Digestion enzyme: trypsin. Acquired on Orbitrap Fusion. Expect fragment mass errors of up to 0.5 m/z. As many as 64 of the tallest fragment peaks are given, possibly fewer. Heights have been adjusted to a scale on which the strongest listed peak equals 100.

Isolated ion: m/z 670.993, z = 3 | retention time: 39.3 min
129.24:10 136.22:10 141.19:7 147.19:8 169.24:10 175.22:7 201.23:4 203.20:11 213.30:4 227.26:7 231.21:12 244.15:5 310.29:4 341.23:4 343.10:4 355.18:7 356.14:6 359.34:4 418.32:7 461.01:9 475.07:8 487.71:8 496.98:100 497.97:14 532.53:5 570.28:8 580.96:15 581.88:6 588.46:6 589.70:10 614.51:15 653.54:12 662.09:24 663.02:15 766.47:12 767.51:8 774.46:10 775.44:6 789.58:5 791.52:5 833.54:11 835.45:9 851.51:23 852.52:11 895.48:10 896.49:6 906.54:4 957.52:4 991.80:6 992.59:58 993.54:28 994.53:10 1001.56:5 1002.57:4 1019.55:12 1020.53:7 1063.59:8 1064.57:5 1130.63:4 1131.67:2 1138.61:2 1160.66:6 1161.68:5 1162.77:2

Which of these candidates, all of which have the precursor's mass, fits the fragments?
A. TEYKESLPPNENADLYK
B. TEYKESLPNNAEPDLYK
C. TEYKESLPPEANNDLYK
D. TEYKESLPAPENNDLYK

Answer: D

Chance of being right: 99%
Ion assignments: 147.19 y1, 310.29 y2, 766.47 y6, 895.48 y7, 992.59 y8, 496.98 y8++, 1063.59 y9, 532.53 y9++, 1160.66 y10, 580.96 y10++, 231.21 b2, 475.07 b8++, 1019.55 b9, 129.24 y1-H2O, 833.54 b7-H2O, 1001.56 b9-H2O, 614.51 b11-H2O++, 203.20 a2, 851.51 b7 or b15++, 136.22 immonium Y, 896.49 y7 isotope, 993.54 y8 isotope, 1020.53 b9 isotope, 1064.57 y9 isotope, 1161.68 y10 isotope